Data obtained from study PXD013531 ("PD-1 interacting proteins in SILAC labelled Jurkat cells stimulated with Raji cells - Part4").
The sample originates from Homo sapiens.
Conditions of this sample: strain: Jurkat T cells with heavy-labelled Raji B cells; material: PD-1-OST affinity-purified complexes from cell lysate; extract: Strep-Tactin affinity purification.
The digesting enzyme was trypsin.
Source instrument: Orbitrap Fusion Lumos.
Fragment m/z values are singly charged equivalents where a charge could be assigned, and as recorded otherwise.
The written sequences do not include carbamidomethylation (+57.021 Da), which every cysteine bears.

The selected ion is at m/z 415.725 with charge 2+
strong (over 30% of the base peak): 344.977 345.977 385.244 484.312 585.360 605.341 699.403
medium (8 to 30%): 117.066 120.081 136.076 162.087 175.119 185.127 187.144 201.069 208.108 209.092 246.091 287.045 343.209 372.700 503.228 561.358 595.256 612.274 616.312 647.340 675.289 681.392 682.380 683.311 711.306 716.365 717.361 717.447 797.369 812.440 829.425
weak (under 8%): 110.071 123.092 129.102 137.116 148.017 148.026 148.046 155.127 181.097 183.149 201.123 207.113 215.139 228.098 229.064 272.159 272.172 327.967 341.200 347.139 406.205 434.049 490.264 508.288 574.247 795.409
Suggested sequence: MNTVLSR(+10) (confidence 0.99)
Chemical formula: C27[13C]6H61N7[15N]4O11S
Bonds covered: 6 of 6
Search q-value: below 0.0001
Taxon: Homo sapiens
Order taken from the database: none
Matched peaks: 585.36 -> y5 | 699.40 -> y6 | 385.24 -> y3 | 484.31 -> y4 | 682.38 -> y6-NH3 | 246.09 -> b2 | 681.39 -> y6-H2O | 185.13 -> y1 | 229.06 -> b2-NH3 | 272.16 -> y2 | 341.20 -> y6-H2O^2+ | 347.14 -> b3